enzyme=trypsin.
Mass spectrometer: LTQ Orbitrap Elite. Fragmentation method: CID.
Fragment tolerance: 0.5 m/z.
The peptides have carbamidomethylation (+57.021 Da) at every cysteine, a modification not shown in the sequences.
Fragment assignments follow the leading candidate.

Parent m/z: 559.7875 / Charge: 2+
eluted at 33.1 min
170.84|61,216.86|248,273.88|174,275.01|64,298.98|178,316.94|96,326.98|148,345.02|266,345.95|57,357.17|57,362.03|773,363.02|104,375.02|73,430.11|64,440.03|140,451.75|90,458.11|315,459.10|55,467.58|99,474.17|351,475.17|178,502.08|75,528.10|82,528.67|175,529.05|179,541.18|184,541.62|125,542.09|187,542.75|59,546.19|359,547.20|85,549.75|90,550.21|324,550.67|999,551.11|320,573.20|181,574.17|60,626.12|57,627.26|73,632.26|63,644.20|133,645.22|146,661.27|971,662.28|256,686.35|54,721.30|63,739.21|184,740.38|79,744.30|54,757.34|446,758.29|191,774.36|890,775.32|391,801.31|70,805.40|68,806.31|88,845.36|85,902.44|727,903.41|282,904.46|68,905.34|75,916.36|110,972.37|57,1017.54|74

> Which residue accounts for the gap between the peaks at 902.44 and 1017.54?
It works out to 115.10, which fits aspartate (D) (residue mass 115.03).

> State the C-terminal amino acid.
Lysine [K].

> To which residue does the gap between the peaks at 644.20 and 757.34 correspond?
Spacing 113.14 -> leucine or isoleucine (L/I), residue mass 113.08.

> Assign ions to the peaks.
362.03 = y(3)+ | 475.17 = y(4)+ | 546.19 = y(5)+ | 661.27 = y(6)+ | 774.36 = y(7)+ | 845.36 = y(8)+ | 902.44 = y(9)+ | 451.75 = y(9)++ | 1017.54 = y(10)+ | 216.86 = b(2)+ | 345.02 = b(4)+ | 458.11 = b(5)+ | 573.20 = b(6)+ | 644.20 = b(7)+ | 757.34 = b(8)+ | 972.37 = b(10)+ | 326.98 = b(4)-H2O+ | 440.03 = b(5)-H2O+ | 626.12 = b(7)-H2O+ | 739.21 = b(8)-H2O+ | 316.94 = a(4)+ | 430.11 = a(5)+ | 273.88 = b(3)+ or y(5)++ | 550.67 = precursor-H2O++ | 363.02 = y(3)+ isotope | 459.10 = b(5)+ isotope | 547.20 = y(5)+ isotope | 574.17 = b(6)+ isotope | 662.28 = y(6)+ isotope | 740.38 = b(8)-H2O+ isotope | 758.29 = b(8)+ isotope | 775.32 = y(7)+ isotope | 903.41 = y(9)+ isotope

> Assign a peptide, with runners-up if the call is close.
1) TDGALDAISQK | secure

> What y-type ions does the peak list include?
y3, y4, y5, y6, y7, y8, y9 and y10.

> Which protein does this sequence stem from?
Transporter substrate-binding domain-containing protein (HLI17_03445, A0A7Y2R171, Rhizobium laguerreae), residues 241 to 251.